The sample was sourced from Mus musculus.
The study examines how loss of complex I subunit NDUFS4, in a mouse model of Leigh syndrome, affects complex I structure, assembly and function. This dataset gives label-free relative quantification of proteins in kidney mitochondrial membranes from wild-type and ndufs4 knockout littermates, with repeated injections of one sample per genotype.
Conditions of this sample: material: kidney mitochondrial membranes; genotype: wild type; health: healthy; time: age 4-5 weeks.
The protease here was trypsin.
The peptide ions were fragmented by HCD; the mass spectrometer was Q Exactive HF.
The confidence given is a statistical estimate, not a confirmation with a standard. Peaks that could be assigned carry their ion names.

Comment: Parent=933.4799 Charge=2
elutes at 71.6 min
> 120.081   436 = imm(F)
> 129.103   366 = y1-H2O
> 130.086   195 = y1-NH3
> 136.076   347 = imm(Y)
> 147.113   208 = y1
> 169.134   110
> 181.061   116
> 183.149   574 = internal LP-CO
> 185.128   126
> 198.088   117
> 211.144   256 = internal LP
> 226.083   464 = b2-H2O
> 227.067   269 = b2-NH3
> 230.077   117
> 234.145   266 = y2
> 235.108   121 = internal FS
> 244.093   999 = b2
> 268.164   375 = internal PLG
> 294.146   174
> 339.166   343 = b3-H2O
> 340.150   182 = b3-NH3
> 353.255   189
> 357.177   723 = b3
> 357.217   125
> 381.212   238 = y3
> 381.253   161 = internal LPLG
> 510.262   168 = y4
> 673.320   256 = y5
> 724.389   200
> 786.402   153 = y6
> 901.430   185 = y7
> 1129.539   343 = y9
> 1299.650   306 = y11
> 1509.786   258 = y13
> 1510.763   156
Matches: {"QDLPLGLLDDIYEFSK": 0.99}
Mods: none; Formula: C86H132N18O28; Mass error: -0.3 ppm; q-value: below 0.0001; Source protein: NADH dehydrogenase [ubiquinone] iron-sulfur protein 2, mitochondrial (Ndufs2, Q91WD5); Position in protein: 234-249; Species: Mus musculus; Observed mass: 1864.945 Da; Peptide ends: one end was not made by the enzyme; Order not shown by the fragments: Q1-D2, P4-L5, G6-L7, L8-D9